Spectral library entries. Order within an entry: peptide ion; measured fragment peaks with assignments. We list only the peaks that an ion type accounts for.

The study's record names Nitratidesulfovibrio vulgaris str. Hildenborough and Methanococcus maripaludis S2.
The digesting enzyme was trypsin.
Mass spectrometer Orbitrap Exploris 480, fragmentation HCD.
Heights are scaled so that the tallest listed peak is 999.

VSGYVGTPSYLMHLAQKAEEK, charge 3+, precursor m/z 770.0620
129.103: 999 (y1-H2O)
136.076: 338 (imm. Y)
159.113: 193 (a2)
187.109: 201 (b2)
226.120: 248 (b3-H2O)
244.131: 142 (b3)
258.145: 62 (y2-H2O)
276.158: 70 (y2)
308.125: 242 (internal SGY)
379.200: 440 (a4)
407.195: 321 (b4)
461.242: 68 (internal PSYL)
476.237: 97 (y4)
803.430: 133 (y7)
822.928: 697 (y14^2)
873.454: 136 (y15^2)
892.960: 163 (y16-H2O^2)
901.965: 834 (y16^2)
942.496: 113 (y17-H2O^2)
951.498: 477 (y17^2)
1053.570: 195 (y9)
1061.550: 195 (y19^2)
1105.063: 156 (y20^2)
1184.619: 121 (y10)
1644.845: 68 (y14)
Match confidence: near certain

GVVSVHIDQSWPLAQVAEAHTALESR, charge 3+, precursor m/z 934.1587
110.072: 275 (imm. H)
129.103: 823 (a2)
159.092: 348 (imm. W)
175.120: 130 (y1)
183.150: 125 (internal PL-CO)
211.145: 184 (internal PL)
262.153: 286 (y2)
282.182: 189 (internal PLA)
325.189: 230 (b4-H2O)
343.199: 105 (b4)
407.217: 111 (y7^2)
410.241: 301 (internal PLAQ)
424.256: 115 (b5-H2O)
542.774: 168 (y10^2)
575.318: 194 (y5)
579.327: 298 (b6)
592.313: 159 (y11^2)
653.333: 153 (b12^2)
656.346: 120 (y12^2)
676.366: 337 (y6)
691.862: 181 (y13^2)
692.416: 298 (b7)
745.401: 116 (b14^2)
796.930: 536 (y15^2)
807.445: 114 (b8)
809.427: 111 (b15^2)
813.424: 484 (y7)
884.462: 410 (y8)
889.968: 156 (y16^2)
917.479: 129 (b9-H2O)
924.977: 120 (y17-NH3^2)
928.151: 200 (p-H2O^3)
1004.525: 170 (b10-H2O)
1013.508: 395 (y9)
1022.530: 347 (b10)
1055.035: 214 (y19^2)
1084.543: 999 (y10)
1111.569: 138 (y20^2)
1180.107: 321 (y21^2)
1183.614: 459 (y11)
1190.607: 352 (b11-H2O)
1208.611: 573 (b11)
1311.672: 308 (y12)
1382.707: 238 (y13)
1418.755: 103 (b13)
1592.851: 216 (y15)
Match confidence: near certain

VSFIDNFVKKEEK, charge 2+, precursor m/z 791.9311
120.081: 906 (imm. F)
129.102: 599 (y1-H2O)
130.087: 132 (y1-NH3)
147.113: 302 (y1)
159.113: 128 (a2)
187.108: 238 (b2)
207.113: 79 (internal SF-CO)
235.108: 106 (internal SF)
258.145: 224 (y2-H2O)
276.156: 325 (y2)
316.166: 819 (b3-H2O)
334.177: 306 (b3)
376.190: 100 (internal FID)
387.188: 188 (y3-H2O)
405.199: 158 (y3)
511.290: 95 (y8^2)
515.285: 115 (y4-H2O)
533.295: 363 (y4)
562.291: 94 (b5)
568.805: 136 (y9^2)
616.343: 77 (y10-H2O^2)
625.344: 340 (y10^2)
661.392: 337 (y5)
698.879: 726 (y11^2)
718.876: 175 (b12^2)
733.388: 109 (y12-H2O^2)
733.885: 135 (y12-NH3^2)
742.395: 839 (y12^2)
760.463: 277 (y6)
782.923: 506 (p-H2O^2)
806.382: 81 (b7-NH3)
823.398: 114 (b7)
907.528: 202 (y7)
1021.568: 524 (y8)
1118.589: 99 (y9-H2O)
1119.576: 148 (y9-NH3)
1136.598: 999 (y9)
1178.664: 118 (b10)
1249.682: 421 (y10)
1307.704: 207 (b11)
1396.751: 156 (y11)
1436.737: 90 (b12)
Match confidence: near certain